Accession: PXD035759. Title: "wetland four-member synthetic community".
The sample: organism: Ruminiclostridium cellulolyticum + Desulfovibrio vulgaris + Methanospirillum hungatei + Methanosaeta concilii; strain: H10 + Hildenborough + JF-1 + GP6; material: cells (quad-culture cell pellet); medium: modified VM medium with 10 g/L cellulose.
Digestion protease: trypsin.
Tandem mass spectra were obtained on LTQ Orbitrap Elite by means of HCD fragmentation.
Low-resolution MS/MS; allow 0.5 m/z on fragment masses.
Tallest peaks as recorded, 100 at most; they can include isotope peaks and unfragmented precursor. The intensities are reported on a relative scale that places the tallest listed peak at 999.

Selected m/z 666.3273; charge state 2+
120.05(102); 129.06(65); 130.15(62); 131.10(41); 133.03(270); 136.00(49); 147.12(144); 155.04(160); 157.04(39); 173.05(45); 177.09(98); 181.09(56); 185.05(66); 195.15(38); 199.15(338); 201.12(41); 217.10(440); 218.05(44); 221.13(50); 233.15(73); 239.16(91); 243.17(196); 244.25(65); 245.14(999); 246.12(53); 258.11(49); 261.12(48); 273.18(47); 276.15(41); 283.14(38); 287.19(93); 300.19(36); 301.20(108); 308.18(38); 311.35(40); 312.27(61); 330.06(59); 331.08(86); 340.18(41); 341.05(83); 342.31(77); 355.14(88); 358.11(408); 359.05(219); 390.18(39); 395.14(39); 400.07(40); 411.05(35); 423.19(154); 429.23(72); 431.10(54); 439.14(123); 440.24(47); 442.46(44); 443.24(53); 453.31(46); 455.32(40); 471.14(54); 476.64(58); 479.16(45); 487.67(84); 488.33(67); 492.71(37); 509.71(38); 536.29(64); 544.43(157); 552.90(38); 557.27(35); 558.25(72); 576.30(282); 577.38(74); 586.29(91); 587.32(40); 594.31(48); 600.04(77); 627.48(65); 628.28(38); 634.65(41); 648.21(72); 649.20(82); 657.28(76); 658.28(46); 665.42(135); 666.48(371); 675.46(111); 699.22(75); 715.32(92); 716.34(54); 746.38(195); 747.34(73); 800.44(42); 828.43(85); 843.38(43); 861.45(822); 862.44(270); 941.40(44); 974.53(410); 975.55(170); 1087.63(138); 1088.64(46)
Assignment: DELIDAVHYEK, firm, 99%
Chemical formula: C59H90N14O21
Intensity explained: 48%
Cleavages seen: 9 of 10
Protein: ATP-dependent DNA helicase (Ccel_0373, B8I5U1)
Location: 148-158
Organism: Ruminiclostridium cellulolyticum
Precursor neutral mass: 1330.640 Da
Marked peaks: y(1)+ +K (147.12) | y(2)+ +E (276.15) | y(3)+ +Y (439.14) | y(4)+ +H (576.30) | y(5)+ +V (675.46) | y(6)+ +A (746.38) | y(7)+ +D (861.45) | y(8)+ +I (974.53) | y(9)+ +L (1087.63) | y(9)++ (544.43) | b(2)+ +DE (245.14) | b(3)+ +L (358.11) | b(5)+ +ID (586.29) | y(7)-H2O+ (843.38) | b(3)-H2O+ (340.18) | b(4)-H2O+ (453.31) | a(2)+ (217.10) | a(4)+ (443.24) | y(3)+ iso1 (440.24) | y(4)+ iso1 (577.38) | b(5)+ iso1 (587.32) | y(6)+ iso1 (747.34) | y(7)+ iso1 (862.44) | y(8)+ iso1 (975.55) | y(9)+ iso1 (1088.64)